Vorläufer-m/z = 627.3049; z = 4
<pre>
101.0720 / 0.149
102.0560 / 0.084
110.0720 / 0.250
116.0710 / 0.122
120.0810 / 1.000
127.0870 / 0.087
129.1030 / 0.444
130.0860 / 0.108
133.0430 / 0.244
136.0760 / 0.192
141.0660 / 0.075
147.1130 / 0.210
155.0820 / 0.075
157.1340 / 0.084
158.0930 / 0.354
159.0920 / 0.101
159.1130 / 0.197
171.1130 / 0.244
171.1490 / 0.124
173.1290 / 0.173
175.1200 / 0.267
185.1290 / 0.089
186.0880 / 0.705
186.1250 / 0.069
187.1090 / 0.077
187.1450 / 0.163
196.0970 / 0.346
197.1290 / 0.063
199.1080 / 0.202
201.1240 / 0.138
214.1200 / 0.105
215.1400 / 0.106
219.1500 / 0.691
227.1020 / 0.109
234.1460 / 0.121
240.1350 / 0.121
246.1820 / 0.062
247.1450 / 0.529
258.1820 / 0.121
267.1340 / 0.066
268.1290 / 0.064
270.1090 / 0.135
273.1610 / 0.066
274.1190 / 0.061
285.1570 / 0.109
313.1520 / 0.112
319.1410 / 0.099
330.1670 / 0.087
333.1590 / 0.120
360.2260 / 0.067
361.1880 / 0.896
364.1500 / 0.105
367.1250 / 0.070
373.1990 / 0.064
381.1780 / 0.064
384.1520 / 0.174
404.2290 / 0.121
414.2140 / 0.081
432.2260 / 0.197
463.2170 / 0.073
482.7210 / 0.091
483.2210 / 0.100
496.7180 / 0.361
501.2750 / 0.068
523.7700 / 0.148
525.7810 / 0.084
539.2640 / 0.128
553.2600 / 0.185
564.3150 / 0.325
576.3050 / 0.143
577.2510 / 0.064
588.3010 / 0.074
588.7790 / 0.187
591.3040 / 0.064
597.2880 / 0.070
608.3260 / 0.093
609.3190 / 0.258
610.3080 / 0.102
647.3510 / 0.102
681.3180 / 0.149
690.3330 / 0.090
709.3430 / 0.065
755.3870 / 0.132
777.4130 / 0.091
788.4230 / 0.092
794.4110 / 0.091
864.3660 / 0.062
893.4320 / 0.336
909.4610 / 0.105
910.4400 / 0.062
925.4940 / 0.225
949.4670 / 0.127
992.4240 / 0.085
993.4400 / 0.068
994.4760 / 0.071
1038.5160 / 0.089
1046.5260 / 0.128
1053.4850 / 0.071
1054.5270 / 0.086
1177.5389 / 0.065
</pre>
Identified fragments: y1 +K 147.11; y2 +V 246.18; y3 +N 360.23; y5 +GF 564.32; y9 949.47; y10 +P 1046.53; y10²⁺ 523.77; b2 +SV 187.11; b3 +E[Methyl] 330.17; b7 864.37; b8 +Q 992.42; b8²⁺ 496.72; b9²⁺ +L 553.26; b10²⁺ +A 588.78; b12²⁺ +QG 681.32; y1-H2O 129.10; y1-NH3 130.09; a2 159.11; PGD internal 270.11; QGV internal 285.16; GFN internal 319.14; FNV internal 361.19; PGDN internal 384.15; PGDNV internal 483.22; imm Q 101.07; imm E 102.06; imm H 110.07; imm F 120.08
Leading candidate: SVE[Methyl]MHHEQLAQGVPGDNVGFNVK
Assignment confidence: favoured
Alternative assignments: SVEMHHE[Methyl]QLAQGVPGDNVGFNVK - outside chance
The site of the modification is ambiguous.

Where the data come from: The sample comes from Neurospora crassa. Conditions of this sample: strain: FGSC 2489; genotype: wild type; medium: Vogel's salts, pre-grown on 2% sucrose; treatment: cellobiose; dose: 0.5%; time: 2 minute. Digestion was done with trypsin. The peptides were measured on Q Exactive.